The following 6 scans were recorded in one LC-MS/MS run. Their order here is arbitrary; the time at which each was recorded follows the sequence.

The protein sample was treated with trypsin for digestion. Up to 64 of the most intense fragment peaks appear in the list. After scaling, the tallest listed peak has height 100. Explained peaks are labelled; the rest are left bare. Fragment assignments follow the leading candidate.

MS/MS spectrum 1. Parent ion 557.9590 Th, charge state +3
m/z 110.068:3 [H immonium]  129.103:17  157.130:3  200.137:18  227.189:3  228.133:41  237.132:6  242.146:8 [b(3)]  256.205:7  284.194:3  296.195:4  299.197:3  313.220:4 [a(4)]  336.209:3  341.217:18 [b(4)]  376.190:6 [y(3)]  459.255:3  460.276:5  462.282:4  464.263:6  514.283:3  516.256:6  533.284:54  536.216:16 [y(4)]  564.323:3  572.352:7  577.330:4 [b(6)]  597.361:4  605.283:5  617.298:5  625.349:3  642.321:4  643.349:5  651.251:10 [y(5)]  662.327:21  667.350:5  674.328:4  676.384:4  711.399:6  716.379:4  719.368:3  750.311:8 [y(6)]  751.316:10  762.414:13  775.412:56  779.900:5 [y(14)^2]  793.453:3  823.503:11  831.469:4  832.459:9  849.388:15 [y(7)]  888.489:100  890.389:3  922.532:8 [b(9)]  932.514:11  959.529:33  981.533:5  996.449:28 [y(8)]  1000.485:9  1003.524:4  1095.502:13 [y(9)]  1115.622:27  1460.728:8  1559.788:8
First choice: LGAVVHVFVVDC[+57.0215]SNR - very high, 99%
Elution time: 41.3 minutes

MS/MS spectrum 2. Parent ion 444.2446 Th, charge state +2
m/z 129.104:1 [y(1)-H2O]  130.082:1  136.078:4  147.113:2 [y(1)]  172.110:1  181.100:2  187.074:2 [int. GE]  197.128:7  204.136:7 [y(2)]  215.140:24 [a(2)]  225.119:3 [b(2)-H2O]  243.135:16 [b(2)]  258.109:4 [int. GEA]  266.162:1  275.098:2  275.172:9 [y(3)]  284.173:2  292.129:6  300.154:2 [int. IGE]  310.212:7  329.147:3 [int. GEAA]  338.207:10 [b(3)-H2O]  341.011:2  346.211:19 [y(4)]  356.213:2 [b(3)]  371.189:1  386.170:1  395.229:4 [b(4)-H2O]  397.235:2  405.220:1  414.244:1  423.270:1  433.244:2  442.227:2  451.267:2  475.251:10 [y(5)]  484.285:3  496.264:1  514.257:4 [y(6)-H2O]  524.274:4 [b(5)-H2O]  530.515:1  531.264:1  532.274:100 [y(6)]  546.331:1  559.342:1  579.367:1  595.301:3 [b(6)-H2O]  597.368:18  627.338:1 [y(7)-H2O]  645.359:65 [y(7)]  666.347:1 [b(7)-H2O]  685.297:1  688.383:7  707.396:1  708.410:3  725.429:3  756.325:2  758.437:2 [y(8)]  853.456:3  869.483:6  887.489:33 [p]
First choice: ELIGEAAGK - very high, 99%
Elution time: 20.6 minutes

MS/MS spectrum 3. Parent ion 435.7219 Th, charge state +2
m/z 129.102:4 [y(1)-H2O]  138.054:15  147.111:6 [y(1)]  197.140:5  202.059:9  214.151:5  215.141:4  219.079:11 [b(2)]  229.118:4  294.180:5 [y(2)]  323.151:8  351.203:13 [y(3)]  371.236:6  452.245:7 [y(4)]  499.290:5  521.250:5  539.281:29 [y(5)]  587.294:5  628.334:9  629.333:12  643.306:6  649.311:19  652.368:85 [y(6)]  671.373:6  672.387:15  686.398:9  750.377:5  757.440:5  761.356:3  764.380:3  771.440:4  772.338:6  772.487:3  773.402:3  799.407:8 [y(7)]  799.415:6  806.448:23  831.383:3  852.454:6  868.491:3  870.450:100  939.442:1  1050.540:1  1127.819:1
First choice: AM[+15.9949]LSTGFK - very high, 99%
Elution time: 24.1 minutes

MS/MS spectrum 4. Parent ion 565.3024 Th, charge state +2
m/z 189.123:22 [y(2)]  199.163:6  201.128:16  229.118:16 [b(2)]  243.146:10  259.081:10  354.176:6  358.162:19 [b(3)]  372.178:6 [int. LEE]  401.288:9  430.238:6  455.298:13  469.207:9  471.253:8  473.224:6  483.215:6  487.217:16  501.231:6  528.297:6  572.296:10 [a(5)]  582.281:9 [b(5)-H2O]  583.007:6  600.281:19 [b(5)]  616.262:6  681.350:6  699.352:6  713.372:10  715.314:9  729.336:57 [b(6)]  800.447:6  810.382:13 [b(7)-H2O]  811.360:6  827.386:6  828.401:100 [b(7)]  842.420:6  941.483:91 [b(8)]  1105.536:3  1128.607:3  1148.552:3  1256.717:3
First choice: DLEELEVILG - very high, 99%
Elution time: 74.5 minutes

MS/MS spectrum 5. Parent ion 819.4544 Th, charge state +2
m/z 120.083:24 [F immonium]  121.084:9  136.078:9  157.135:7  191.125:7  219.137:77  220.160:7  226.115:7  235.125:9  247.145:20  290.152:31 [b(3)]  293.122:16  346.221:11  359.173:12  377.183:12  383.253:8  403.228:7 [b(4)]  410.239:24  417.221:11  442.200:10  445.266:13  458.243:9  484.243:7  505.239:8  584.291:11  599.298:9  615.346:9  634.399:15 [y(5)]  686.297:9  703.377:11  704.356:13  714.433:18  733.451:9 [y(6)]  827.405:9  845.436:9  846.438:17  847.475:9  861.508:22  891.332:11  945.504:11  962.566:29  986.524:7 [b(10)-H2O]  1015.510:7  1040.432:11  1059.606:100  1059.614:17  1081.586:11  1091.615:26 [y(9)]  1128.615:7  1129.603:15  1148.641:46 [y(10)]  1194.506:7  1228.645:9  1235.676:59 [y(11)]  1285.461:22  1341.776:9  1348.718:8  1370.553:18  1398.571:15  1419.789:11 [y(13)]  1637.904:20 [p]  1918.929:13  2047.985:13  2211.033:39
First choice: AFAISGPFNVQFLVK - very high, 99%
Elution time: 69.2 minutes

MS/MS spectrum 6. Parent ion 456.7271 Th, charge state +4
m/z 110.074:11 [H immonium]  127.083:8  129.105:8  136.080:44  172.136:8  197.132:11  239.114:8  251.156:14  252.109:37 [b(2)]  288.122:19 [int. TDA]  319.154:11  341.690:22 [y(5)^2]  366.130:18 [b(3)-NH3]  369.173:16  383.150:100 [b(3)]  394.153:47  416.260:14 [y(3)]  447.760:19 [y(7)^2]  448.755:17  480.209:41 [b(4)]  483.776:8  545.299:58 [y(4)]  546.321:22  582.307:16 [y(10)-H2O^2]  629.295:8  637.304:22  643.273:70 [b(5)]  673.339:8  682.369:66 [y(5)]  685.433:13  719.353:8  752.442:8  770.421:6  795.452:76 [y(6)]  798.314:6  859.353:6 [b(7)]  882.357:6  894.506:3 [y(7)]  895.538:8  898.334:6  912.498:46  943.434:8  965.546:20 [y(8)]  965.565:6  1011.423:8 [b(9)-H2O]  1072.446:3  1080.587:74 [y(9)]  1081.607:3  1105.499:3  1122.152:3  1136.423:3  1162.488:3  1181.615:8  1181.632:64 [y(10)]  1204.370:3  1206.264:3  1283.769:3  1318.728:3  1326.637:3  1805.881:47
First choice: NHMPYTDAVLHEIQR - very high, 99%
Elution time: 38.6 minutes